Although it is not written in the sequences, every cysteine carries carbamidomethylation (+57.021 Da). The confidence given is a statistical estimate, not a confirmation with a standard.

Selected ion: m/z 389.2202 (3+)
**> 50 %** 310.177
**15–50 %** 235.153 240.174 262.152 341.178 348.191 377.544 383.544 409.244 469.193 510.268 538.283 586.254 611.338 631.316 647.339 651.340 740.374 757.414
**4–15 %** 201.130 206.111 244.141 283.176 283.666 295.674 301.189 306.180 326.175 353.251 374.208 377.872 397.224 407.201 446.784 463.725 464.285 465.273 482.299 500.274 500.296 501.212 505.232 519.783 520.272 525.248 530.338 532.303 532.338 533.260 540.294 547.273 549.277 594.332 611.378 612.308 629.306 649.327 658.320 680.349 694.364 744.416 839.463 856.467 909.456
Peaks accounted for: {"310.18": "y2", "383.54": "precursor-NH3+++", "740.37": "b6-NH3", "538.28": "y4", "757.41": "b6", "409.24": "y3", "611.34": "b5-NH3", "510.27": "b8++", "240.17": "b2-NH3", "649.33": "y5-H2O", "482.30": "b4-NH3", "856.47": "b7", "306.18": "b5-NH3++", "500.27": "int KIEE", "909.46": "y7", "520.27": "y4-H2O", "353.25": "b3-NH3", "839.46": "b7-NH3"}
Suggested sequence: KKIEEEVYK
Confidence: probable, 95%
Other candidates: none
Modified residues: none
Theoretical neutral mass: 1164.6390 Da
Precursor mass error: -0.2 ppm
Backbone bonds with an ion: 5 of 8
Neutral mass: 1164.639 Da

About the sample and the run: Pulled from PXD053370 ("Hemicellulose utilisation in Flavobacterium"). Taxon: Flavobacterium sp. F52. Sample details: strain: DSM2064 (UW101); material: whole cells; medium: minimal A medium with xyloglucan. Enzyme: trypsin. Measurements were performed with Orbitrap Fusion as the instrument.